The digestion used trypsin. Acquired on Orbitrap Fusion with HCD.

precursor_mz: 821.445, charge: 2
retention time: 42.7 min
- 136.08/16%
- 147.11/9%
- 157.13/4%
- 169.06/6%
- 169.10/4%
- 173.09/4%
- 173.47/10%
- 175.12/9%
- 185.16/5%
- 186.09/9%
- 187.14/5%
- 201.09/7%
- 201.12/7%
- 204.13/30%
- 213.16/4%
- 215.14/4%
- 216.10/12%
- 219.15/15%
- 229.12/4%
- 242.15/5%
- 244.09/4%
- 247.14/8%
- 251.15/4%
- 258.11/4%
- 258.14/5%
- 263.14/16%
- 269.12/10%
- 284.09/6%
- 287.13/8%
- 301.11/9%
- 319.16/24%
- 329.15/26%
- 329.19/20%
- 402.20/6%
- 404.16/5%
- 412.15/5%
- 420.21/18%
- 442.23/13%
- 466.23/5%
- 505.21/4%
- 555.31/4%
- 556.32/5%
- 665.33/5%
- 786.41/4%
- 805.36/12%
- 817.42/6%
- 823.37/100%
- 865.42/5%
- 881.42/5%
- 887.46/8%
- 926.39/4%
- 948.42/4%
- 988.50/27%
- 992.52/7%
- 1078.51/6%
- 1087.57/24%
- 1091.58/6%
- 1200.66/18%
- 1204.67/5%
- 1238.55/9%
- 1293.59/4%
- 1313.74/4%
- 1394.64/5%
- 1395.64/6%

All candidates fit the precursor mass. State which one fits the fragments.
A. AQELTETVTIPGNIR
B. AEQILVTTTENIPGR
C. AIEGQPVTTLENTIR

Answer: B
How many b and y ions does each candidate match? 6 for A, 13 for B and 1 for C.

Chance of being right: 99%
What each peak is: {"173.09": "a2", "175.12": "y1", "201.09": "b2", "329.15": "b3", "329.19": "y3", "442.23": "b4", "555.31": "b5", "556.32": "y5", "786.41": "y7", "887.46": "y8", "988.50": "y9", "1087.57": "y10", "1200.66": "y11", "1313.74": "y12"}